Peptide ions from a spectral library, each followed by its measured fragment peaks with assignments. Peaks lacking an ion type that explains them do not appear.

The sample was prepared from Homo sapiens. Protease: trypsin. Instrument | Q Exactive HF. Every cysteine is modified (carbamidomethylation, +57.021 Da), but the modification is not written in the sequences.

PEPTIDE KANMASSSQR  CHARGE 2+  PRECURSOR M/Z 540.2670
175.120 32 y1
564.274 45 y5
635.307 39 y6
766.363 29 y7
880.391 100 y8
951.430 99 y9
Certainty: very strong